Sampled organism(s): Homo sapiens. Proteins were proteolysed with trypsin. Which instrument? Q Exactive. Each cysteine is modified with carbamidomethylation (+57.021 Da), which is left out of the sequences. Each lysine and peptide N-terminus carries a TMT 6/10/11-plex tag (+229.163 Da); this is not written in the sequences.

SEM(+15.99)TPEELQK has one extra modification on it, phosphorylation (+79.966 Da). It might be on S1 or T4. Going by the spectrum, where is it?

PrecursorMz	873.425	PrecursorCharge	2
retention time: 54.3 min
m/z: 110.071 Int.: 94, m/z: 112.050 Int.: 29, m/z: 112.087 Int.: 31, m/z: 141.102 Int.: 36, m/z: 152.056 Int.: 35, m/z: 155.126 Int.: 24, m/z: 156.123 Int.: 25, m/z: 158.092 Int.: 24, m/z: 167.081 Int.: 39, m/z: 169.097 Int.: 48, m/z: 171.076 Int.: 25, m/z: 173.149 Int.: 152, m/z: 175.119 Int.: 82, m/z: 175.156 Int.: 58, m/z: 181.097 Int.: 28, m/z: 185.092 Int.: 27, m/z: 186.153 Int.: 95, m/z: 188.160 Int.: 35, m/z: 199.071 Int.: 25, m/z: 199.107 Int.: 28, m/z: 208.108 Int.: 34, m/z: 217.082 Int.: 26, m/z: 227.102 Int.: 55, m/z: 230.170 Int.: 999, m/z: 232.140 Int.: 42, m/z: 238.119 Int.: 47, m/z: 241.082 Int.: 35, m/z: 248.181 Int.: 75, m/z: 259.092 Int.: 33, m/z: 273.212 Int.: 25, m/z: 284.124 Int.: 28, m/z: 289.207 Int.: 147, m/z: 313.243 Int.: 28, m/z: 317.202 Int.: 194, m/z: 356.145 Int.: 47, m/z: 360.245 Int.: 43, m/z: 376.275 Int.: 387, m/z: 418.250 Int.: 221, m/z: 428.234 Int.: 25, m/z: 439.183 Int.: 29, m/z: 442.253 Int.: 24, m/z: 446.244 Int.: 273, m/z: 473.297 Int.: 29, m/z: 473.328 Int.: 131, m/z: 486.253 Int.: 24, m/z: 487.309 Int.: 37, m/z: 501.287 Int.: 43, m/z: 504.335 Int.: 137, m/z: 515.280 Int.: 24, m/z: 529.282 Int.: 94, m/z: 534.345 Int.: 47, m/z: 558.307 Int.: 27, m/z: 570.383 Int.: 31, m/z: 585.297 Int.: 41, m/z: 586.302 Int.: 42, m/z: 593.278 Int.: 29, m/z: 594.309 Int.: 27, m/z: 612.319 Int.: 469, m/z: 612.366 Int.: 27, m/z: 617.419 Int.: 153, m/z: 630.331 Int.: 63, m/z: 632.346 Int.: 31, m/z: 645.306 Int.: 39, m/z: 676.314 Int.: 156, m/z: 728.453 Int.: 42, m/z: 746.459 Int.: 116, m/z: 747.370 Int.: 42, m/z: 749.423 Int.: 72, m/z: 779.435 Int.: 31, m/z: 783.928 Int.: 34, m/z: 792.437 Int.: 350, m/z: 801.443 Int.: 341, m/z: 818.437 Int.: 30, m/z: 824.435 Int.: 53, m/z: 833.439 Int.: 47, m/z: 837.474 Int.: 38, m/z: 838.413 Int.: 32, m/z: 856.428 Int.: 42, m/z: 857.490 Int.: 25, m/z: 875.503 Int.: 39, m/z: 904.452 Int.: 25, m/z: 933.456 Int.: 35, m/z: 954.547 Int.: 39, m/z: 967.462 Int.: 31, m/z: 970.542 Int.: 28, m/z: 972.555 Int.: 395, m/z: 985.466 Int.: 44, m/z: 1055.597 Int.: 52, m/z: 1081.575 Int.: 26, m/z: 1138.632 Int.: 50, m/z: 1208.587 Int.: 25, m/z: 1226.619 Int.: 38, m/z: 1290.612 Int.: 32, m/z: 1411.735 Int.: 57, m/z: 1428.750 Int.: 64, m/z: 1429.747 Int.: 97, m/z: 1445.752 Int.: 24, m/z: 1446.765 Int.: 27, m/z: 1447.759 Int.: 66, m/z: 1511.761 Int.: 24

The fragment evidence, b1 at 317.202, b2 at 446.244 and b3 at 593.278, agrees with T4 but not with S1. The residue carrying it is T4: SEM(+15.99)T(+79.97)PEELQK.

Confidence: firm
Fragment matches:
- intact tag, 230.170
- y6, 972.555
- y1, 376.275
- b2, 446.244
- a2, 418.250
- b1, 317.202
- b4-H3PO4, 676.314
- y3, 617.419
- a1, 289.207
- y2, 504.335
- y4, 746.459
- b3-CH4SO, 529.282
- precursor-H3PO4++, 824.435
- y7-H3PO4, 1055.597
- int PEE, 356.145
- y4-H2O, 728.453
- y5, 875.503
- y6-H2O, 954.547
- y2-NH3, 487.309
- b3, 593.278
- b2-H2O, 428.234
- y5-H2O, 857.490